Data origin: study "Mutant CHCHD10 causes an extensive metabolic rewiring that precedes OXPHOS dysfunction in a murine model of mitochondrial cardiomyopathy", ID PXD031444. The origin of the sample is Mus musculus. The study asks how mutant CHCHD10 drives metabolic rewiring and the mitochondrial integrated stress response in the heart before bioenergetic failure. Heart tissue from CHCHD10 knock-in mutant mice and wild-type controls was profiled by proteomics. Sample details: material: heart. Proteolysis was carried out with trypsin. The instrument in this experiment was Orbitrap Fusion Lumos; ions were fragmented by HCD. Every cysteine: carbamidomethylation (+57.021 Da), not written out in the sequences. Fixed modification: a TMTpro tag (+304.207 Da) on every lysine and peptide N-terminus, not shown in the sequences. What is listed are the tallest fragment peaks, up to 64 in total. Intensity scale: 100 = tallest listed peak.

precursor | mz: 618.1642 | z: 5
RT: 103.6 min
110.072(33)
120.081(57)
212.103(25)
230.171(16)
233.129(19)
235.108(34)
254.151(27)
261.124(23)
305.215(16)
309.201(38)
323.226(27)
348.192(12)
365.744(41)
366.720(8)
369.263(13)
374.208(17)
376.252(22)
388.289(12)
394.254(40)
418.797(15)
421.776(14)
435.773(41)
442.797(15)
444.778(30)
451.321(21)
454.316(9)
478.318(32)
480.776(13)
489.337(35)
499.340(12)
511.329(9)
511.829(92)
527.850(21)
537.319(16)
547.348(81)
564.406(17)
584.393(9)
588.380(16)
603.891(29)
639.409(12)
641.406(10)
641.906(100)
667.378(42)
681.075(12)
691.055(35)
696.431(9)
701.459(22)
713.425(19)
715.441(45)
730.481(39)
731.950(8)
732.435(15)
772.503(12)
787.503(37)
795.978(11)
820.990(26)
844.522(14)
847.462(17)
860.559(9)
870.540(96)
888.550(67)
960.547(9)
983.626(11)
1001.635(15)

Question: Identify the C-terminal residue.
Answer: Lysine (K)

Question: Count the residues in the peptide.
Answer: 19 residues.

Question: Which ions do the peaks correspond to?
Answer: 110.072 (H immonium), 120.081 (F immonium), 305.215 (cleaved tag), 366.720 (y4++), 374.208 (LPY internal), 442.797 (b2++), 451.321 (y1), 480.776 (y6++), 499.340 (b3++), 527.850 (b4++), 537.319 (y7++), 584.393 (b5++), 588.380 (y2), 641.906 (b6++), 667.378 (y9++), 715.441 (b7++), 732.435 (y4), 820.990 (b9++), 847.462 (y5), 960.547 (y6)

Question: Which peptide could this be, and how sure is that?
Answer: FKLGLDFPNLPYLIDGSHK (very strong)

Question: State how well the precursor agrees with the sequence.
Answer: The error is +1.9 ppm relative to the theoretical m/z of 618.1630.

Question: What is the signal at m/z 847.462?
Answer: Assignment for m/z 847.462: y5, i.e. the last 5 residues (DGSHK), charge 1+.